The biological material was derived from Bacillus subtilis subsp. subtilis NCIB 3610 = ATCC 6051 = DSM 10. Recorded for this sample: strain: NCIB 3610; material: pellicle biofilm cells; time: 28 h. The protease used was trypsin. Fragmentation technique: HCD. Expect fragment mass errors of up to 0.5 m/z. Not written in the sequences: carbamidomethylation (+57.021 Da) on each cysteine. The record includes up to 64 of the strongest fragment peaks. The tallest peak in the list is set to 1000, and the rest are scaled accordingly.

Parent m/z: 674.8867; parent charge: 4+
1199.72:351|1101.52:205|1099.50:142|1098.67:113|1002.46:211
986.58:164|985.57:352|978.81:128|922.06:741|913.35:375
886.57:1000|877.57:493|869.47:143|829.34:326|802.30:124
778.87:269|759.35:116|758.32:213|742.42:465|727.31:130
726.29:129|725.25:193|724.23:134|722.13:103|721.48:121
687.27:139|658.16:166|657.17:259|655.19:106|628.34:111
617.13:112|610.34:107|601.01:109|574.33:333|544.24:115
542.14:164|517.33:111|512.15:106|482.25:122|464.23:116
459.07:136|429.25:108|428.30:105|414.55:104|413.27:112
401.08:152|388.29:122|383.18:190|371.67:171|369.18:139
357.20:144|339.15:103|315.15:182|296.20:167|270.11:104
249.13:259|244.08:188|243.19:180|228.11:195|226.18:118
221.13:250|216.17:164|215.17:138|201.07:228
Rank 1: LSLSVQNLANTNEITIVQAIGELKK - 99%
Mods: none
Molecular formula: C118H206N32O39
Monoisotopic mass: 2695.5120 Da
Intensity explained: 41%
Bonds covered: 14 of 24
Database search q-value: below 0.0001
Source protein: Uncharacterized protein SkfG (skfG, O31429)
Organism: Bacillus subtilis
Residues the ladder does not order: L1-S2, L3-N7, L8-N10, T11-N12, L23-K25
Matched peaks: y8 (886.57), b7 (742.42), y9 (985.57), y11 (1199.72), y5 (574.33), y15^2+ (829.34), y12^2+ (657.17), b2 (201.07), y7 (758.32), b4-H2O (383.18), b3-H2O (296.20), y9 isotope (986.58), y8-NH3 (869.47), y6 (687.27), y3 (388.29), b5-H2O (482.25), y13^2+ (721.48), y7 isotope (759.35), y10 (1098.67), b6 or b12^2+ (628.34), y4 (517.33), b6-H2O (610.34)